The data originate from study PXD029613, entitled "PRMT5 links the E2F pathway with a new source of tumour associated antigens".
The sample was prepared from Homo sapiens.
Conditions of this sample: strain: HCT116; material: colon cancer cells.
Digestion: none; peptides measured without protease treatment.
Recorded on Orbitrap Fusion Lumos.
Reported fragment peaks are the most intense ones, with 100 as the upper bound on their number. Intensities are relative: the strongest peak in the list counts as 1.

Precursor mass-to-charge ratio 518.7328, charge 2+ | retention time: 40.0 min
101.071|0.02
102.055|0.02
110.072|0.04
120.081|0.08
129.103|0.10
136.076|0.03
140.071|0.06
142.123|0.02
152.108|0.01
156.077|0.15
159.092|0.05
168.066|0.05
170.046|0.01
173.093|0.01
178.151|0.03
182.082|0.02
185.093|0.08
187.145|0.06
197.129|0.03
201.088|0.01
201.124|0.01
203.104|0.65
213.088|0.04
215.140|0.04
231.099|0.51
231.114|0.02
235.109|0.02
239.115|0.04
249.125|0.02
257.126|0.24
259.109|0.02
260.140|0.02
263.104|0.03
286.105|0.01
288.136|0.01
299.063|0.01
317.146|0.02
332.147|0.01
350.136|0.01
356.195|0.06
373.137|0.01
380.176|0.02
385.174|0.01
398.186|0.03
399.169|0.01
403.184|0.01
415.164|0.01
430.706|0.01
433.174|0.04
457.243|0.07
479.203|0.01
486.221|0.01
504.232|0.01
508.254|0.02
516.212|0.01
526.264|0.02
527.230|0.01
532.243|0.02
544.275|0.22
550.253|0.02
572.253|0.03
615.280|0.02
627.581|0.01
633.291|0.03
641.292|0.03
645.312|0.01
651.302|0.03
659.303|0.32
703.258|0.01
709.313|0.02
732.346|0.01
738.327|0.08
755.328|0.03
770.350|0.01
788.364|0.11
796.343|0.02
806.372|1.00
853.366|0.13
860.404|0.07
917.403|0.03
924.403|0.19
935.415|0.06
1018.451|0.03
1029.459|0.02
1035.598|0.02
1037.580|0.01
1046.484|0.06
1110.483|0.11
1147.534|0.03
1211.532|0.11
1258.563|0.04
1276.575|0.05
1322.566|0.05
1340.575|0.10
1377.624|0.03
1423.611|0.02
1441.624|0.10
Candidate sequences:
  TEFDSTVTH (near certain, 99%)
Calculated monoisotopic mass: 1035.4509 Da
Precursor error: +0.1 ppm
Explained intensity: 60%
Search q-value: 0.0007
Protein's organism: Homo sapiens
Neutral mass: 1035.451 Da
Order not shown by the fragments: none
Ions assigned: 806.37 y7 | 203.10 a2 | 231.10 b2 | 659.30 y6 | 257.13 y2 | 544.28 y5 | 156.08 y1 | 788.36 y7-H2O | 120.08 imm. F | 457.24 y4 | 356.20 y3 | 935.42 y8 | 213.09 b2-H2O | 110.07 imm. H | 239.12 y2-H2O | 641.29 y6-H2O | 263.10 FD internal | 917.40 y8-H2O | 235.11 FD-CO internal | 526.26 y5-H2O | 102.06 imm. E | 201.12 TV internal | 403.18 DSTV internal | 350.14 FDS internal